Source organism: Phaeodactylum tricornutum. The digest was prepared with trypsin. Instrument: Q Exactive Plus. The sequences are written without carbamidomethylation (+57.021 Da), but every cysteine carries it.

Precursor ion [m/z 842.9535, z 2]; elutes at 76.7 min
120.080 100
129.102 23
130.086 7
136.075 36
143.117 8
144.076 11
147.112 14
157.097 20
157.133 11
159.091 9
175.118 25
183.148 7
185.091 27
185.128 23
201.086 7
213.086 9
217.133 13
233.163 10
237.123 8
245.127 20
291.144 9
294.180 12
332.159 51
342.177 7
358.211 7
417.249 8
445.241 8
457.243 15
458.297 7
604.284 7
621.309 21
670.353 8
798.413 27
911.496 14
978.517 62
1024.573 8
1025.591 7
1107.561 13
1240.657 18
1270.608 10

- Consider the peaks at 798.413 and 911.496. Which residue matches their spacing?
  Observed difference: 113.083. Matching residue: leucine or isoleucine (L/I). Residue mass: 113.084.

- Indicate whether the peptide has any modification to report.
  Negative.

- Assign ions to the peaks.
  Imm-F (120.080), b3 (332.159), Imm-Y (136.075), b2 (185.091), y7 (798.413), y1-H2O (129.102), a2 (157.097), int(PF) (245.127), y11 (1240.657), y3 (457.243), y1 (147.112), y8 (911.496), int(PF-CO) (217.133), y2 (294.180), a4 (417.249), y5 (670.353), b4 (445.241), y9 (1024.573), int(PFI) (358.211), int(GANV) (342.177), y1-NH3 (130.086)

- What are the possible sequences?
  SPFISELIGANVYFK, 0.99

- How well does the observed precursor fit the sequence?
  Theory gives m/z 842.9509; the error is then +3.1 ppm.